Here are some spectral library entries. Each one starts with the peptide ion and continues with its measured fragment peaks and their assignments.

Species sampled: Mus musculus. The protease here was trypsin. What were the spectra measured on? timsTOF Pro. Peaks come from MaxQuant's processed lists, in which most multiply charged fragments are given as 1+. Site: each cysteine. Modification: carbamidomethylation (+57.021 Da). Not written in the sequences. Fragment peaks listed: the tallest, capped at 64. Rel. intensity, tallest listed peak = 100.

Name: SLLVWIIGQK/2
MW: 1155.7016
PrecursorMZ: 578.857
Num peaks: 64
213.160 1 internal-LV
240.151 1
261.131 7
270.162 3
272.187 2
283.172 1
285.134 1
286.157 3 internal-VW
305.158 7
314.207 21 b3
327.194 2
332.196 3 y3
338.202 2
349.182 4
354.226 2
373.226 1
385.287 1
386.291 2
387.216 1
395.267 1 b4-H2O
413.274 6 b4
422.260 2 y7++
437.237 6
445.279 10 y4
470.266 2
479.248 6
499.296 1
513.332 1
523.278 9
525.279 2
535.845 2
540.333 2
558.357 14 y5
567.301 8
599.355 3 b5
600.348 5
611.331 11
621.311 2
651.317 1
665.336 2
684.444 1 a6
686.209 2
712.440 2 b6
712.470 1
714.438 1
726.443 1
727.403 2 y6-NH3
744.439 100 y6
756.411 1
783.462 1
843.508 69 y7
845.428 1
853.493 1
871.445 2
883.375 1
883.554 2
899.565 1
935.502 2
940.594 2
956.594 73 y8
980.527 2
1068.582 1
1139.692 5
1141.618 2
Chance of being right: 0.99